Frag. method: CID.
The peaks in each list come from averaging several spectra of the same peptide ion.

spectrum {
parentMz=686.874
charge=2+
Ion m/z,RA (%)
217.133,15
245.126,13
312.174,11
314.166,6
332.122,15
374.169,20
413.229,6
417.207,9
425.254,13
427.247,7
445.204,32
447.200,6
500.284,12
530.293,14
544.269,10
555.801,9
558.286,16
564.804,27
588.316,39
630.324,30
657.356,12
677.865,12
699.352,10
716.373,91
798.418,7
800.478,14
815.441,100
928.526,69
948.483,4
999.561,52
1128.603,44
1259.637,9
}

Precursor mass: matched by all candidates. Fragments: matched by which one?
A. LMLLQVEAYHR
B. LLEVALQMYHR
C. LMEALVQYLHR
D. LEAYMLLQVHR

C, that is, LMEALVQYLHR. How many b and y ions does each candidate match? 6 for A, 3 for B, 18 for C and 5 for D.

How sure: 99%
Fragment annotation: 815.441 [y_6], 716.373 [y_5], 928.526 [y_7], 999.561 [y_8], 1128.603 [y_9], 588.316 [y_4], 445.204 [b_4], 630.324 [y_10(2+)], 564.804 [y_9(2+)], 374.169 [b_3], 558.286 [b_5], 332.122 [int. MEA], 217.133 [a_2], 530.293 [a_5], 245.126 [b_2], 425.254 [y_3], 657.356 [b_6], 500.284 [y_8(2+)], 677.865 [parent-18(2+)], 312.174 [y_2], 699.352 [y_5-17], 1259.637 [y_10], 555.801 [y_9-18(2+)], 417.207 [a_4], 798.418 [y_6-17], 314.166 [int. EAL], 413.229 [int. EALV], 948.483 [b_8]